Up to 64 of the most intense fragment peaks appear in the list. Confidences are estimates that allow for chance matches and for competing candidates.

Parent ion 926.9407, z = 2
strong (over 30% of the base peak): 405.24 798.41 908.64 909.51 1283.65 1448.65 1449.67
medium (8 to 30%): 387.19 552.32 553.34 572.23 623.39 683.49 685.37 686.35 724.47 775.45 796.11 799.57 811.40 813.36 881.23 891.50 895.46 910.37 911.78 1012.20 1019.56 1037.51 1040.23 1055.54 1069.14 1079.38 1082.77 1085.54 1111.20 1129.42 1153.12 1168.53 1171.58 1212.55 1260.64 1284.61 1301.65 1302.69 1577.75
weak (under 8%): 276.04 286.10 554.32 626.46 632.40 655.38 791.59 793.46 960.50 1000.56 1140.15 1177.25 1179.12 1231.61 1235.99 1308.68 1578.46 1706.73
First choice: [+27.9949]-SLVEDLLEDSTAFEEK (good, 85%)
Modified residues: formylation on the N-terminus | Chemical formula: C80H125N17O33 | Error: +2.3 ppm | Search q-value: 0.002 | Neutral mass: 1851.867 Da | Order taken from the database: S1-D5, E8-D9
Annotation: y3-H2O 387.19, y3 405.24, y4 552.32, y4 isotope 553.34, b5 572.23, y5 623.39, y11-H2O++ 632.40, b6 685.37, y6 724.47, y7-H2O 793.46, b7 798.41, y7 811.40, y9-H2O 1037.51, y9 1055.54, b10 1129.42, y10 1168.53, b11-H2O 1212.55, b12-H2O 1283.65, b12-H2O isotope 1284.61, b12 1301.65, b13 1448.65, b13 isotope 1449.67, b14 1577.75, b15 1706.73

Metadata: The sample is from Arabidopsis thaliana. Digestion protease: trypsin. Instrument used: LTQ Orbitrap Velos. Fragments were measured at unit resolution, so match them within 0.5 m/z.